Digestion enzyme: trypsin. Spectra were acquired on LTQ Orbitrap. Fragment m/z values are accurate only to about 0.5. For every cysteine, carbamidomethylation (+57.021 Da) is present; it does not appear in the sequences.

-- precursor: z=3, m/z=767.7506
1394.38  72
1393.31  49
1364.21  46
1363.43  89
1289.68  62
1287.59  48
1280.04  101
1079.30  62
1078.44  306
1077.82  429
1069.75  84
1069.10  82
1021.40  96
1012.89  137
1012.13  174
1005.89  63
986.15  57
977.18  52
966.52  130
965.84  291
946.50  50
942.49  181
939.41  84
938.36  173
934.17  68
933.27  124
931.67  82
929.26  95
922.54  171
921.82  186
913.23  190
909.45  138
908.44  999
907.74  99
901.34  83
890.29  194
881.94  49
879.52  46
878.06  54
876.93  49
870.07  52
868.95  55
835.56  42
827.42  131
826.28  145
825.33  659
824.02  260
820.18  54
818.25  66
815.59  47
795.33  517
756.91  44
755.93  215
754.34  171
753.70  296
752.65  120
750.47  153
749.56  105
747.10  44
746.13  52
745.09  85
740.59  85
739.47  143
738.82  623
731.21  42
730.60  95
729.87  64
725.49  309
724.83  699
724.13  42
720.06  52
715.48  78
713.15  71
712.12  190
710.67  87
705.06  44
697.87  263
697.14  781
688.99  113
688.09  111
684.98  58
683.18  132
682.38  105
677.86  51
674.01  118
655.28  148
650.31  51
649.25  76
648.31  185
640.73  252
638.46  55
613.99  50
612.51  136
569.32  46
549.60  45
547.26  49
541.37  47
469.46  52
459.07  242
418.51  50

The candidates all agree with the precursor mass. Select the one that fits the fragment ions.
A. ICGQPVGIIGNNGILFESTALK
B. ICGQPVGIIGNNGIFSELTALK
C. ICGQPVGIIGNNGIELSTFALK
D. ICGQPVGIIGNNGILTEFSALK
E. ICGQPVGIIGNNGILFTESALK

Choose E, ICGQPVGIIGNNGILFTESALK. For the b and y ions, the match counts are 17 for A, 17 for B, 16 for C, 17 for D and 19 for E.

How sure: very strong
Annotated peaks: 459.07 -> b4; 547.26 -> y5; 612.51 -> b12^2; 640.73 -> b13^2; 648.31 -> y6; 649.25 -> y6 13C; 655.28 -> b6; 682.38 -> y13^2; 697.14 -> b14^2; 712.12 -> b7; 713.15 -> b7 13C; 738.82 -> y14^2; 754.34 -> b15^2; 795.33 -> y7; 824.02 -> y16^2; 825.33 -> b8; 826.28 -> b8 13C; 878.06 -> b17^2; 908.44 -> y8; 909.45 -> y8 13C; 921.82 -> y18^2; 938.36 -> b9; 939.41 -> b9 13C; 942.49 -> b18^2; 1021.40 -> y9 or b20^2; 1069.10 -> b21-18^2; 1077.82 -> b21^2; 1078.44 -> y10; 1079.30 -> y10 13C